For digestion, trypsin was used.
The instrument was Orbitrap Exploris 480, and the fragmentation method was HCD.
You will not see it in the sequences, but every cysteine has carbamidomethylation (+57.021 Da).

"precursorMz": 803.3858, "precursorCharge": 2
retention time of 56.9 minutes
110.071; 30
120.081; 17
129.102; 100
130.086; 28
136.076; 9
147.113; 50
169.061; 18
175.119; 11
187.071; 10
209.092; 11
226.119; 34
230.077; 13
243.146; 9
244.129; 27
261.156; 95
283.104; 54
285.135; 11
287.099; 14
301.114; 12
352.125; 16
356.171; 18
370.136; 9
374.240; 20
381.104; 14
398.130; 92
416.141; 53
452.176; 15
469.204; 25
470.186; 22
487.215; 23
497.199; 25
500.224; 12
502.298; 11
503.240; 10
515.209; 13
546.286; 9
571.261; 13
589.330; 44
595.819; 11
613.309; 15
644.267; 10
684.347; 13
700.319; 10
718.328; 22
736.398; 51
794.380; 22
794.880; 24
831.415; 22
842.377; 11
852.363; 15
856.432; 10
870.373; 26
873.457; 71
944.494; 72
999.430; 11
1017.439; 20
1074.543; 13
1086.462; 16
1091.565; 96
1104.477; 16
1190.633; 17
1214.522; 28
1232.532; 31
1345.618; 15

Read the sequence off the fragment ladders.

The precursor's neutral mass is 1604.757 Da, given m/z 803.3858 and charge 2+.

y series, reading in from the C-terminus, initial value water plus a proton (19.018):
y1 147.113: +128.095 = K
y2 261.156: +114.043 = N
y3 374.240: +113.084 = L/I
y4 502.298: +128.058 = Q
y5 589.330: +87.032 = S
y6 736.398: +147.068 = F
y7 873.457: +137.059 = H
y8 944.494: +71.037 = A
y9 1091.565: +147.071 = F
y10 1190.633: +99.068 = V
The last y ion falls 415.13 short of MH+, which corresponds to an unread stretch

b ions read from the N-terminal end; the starting point is a proton (1.007):
b? 187.071: +186.064 = a gap, perhaps W, or A + D, or E + G
b? 301.114: +114.043 = N
b? 416.141: +115.027 = D
b? 515.209: +99.068 = V
b? 870.373: +355.164 = an unread stretch
b? 1017.439: +147.066 = F
b? 1104.477: +87.038 = S
b? 1232.532: +128.055 = Q
b? 1345.618: +113.086 = L/I
End of the b ladder to MH+ - H2O: 242.14 = a gap, perhaps E + L/I, or K + N

Putting the steps together: [186.064]NDVFAHFSQLNK. This is not a full sequence. L is written for L/I.

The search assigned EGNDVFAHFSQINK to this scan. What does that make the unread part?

- EG: calculated 186.064, observed 186.064
Peptide mass: 1604.758 Da (calculated).

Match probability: 0.99
Peak annotations: [(110.071, "imm(H)"), (120.081, "imm(F)"), (129.102, "y1-H2O"), (130.086, "y1-NH3"), (147.113, "y1"), (169.061, "b2-H2O"), (187.071, "b2"), (230.077, "int. ND"), (243.146, "y2-H2O"), (244.129, "y2-NH3"), (261.156, "y2"), (283.104, "b3-H2O"), (285.135, "int. HF"), (287.099, "int. GND"), (301.114, "b3"), (356.171, "int. FAH"), (374.240, "y3"), (398.130, "b4-H2O"), (416.141, "b4"), (487.215, "a5"), (497.199, "b5-H2O"), (500.224, "b9-H2O^2"), (502.298, "y4"), (503.240, "int. FAHF"), (515.209, "b5"), (546.286, "y9^2"), (589.330, "y5"), (595.819, "y10^2"), (644.267, "b6-H2O"), (736.398, "y6"), (794.380, "prec-H2O^2"), (794.880, "prec-NH3^2"), (842.377, "a8"), (852.363, "b8-H2O"), (856.432, "y7-NH3"), (870.373, "b8"), (873.457, "y7"), (944.494, "y8"), (999.430, "b9-H2O"), (1017.439, "b9"), (1074.543, "y9-NH3"), (1086.462, "b10-H2O"), (1091.565, "y9"), (1104.477, "b10"), (1190.633, "y10"), (1214.522, "b11-H2O"), (1232.532, "b11"), (1345.618, "b12")]